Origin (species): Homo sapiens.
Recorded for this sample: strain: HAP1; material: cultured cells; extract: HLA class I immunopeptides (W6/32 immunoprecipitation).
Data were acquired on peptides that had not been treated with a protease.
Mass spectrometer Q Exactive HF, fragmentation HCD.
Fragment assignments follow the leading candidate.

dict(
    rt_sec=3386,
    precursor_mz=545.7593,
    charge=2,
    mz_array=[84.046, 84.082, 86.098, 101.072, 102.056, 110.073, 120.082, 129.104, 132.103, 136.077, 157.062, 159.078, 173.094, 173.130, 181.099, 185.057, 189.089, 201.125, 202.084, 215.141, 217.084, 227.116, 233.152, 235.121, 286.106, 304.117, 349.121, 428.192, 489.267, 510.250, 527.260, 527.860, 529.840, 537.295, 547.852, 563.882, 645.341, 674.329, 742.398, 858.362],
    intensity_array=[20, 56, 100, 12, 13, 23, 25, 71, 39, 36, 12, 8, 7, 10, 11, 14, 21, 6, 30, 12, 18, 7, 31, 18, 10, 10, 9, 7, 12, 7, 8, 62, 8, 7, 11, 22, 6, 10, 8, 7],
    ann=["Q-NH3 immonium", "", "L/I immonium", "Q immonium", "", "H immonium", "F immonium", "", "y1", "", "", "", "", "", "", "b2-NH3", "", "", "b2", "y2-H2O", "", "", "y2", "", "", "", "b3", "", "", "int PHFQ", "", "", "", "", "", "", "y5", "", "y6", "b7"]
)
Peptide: SNM[+15.9949]PHFQTL
Reliability: very high, 99%
PTMs: oxidation on M3
Chemical formula: C47H71N13O15S
Monoisotopic mass: 1089.4913 Da
Precursor error: +11.7 ppm
Intensity explained: 43%
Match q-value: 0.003
Taxon: Homo sapiens
Stretches of unproven order: S1-N2, H5-Q7